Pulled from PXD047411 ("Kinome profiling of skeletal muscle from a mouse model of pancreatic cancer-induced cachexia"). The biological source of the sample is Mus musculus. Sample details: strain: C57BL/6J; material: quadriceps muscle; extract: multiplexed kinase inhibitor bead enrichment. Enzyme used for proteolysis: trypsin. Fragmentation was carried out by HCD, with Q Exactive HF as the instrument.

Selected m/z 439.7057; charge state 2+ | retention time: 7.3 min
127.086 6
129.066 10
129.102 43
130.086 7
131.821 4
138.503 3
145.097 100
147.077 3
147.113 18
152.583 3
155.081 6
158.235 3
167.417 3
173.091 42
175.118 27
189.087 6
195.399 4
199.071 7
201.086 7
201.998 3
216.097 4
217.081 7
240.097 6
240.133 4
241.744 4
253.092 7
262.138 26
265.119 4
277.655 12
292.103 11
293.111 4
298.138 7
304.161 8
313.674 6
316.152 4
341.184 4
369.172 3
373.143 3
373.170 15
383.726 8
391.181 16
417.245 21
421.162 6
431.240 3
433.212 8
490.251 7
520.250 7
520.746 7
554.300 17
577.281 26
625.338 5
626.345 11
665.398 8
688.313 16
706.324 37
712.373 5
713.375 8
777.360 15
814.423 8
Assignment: TAESVEDK, confident
Modified residues: none | Formula: C35H59N9O17 | Monoisotopic mass: 877.4029 Da | Intensity explained: 60% | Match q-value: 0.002 | Source protein: Titin (Ttn, A0A5K1VVQ9)
Fragment annotation:
* 129.102 = y1-H2O
* 130.086 = y1-NH3
* 145.097 = a2
* 147.113 = y1
* 155.081 = b2-H2O
* 173.091 = b2
* 189.087 = int(ES-CO)
* 199.071 = int(ES-H2O)
* 201.086 = int(AE)
* 217.081 = int(ES)
* 262.138 = y2
* 298.138 = int(ESV-H2O)
* 316.152 = int(ESV)
* 373.170 = y3-H2O
* 391.181 = y3
* 490.251 = y4
* 577.281 = y5
* 688.313 = y6-H2O
* 706.324 = y6
* 777.360 = y7
Likely co-fragmented peptide: KEQDTSAHLER [z=3] - y1 175.118, y2 304.161, y3 417.245, y4 554.300, y5 625.338, y6 712.373